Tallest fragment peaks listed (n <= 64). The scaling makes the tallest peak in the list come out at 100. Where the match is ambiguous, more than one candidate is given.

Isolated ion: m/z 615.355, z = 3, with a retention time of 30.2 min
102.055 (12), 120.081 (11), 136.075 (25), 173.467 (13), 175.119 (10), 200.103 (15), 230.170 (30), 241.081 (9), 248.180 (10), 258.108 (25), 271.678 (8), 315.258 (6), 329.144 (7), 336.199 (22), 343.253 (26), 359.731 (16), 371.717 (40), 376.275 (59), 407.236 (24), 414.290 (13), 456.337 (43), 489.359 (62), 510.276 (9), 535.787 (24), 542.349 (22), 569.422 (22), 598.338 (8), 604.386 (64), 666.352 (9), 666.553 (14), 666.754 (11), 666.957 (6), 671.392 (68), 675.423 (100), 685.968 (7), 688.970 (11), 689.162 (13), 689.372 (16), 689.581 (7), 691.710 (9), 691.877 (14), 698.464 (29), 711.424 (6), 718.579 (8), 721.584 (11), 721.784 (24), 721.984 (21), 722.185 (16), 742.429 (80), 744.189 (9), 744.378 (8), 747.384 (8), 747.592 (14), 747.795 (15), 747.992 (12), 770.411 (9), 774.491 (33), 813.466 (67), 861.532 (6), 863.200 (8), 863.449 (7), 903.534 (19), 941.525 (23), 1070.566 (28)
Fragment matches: 376.275 (y(1)) | 489.359 (y(2)) | 604.386 (y(3)) | 675.423 (y(4)) | 774.491 (y(5)) | 903.534 (y(6)) | 414.290 (b(2)) | 542.349 (b(3)) | 671.392 (b(4)) | 742.429 (b(5)) | 813.466 (b(6)) | 941.525 (b(7)) | 1070.566 (b(8)) | 200.103 (internal AQ) | 258.108 (internal QQ(deam)) | 329.144 (internal QQ(deam)A) | 102.055 (imm(E)) | 230.170 (cleaved tag)
Match: (tmt)-AIQQ(deam)AAQEVADLK(tmt), probability 0.98
Mods: a TMT 6/10/11-plex tag on the N-terminus, deamidation on Q4 and a TMT 6/10/11-plex tag on K13; Elemental formula: C75[13C]8H140N18[15N]2O26; Calculated mass: 1843.0457 Da; Intensity explained: 53%; Protein match: fumarate hydratase (CTHT_0012530, G0S168); Protein positions: 147-159; Protein's organism: Chaetomium thermophilum; Order not fixed by the main ion series: A1-I2

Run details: The sample originates from Thermochaetoides thermophila. The sample: strain: CGMCC 3.17990; material: mycelium; medium: CCM medium; time: 3 days growth; temperature: 30, 50 and 55 °C mixed in one TMT set; fraction: 12. The protein sample was treated with trypsin for digestion. The instrument in this experiment was Q Exactive Plus; ions were fragmented by HCD.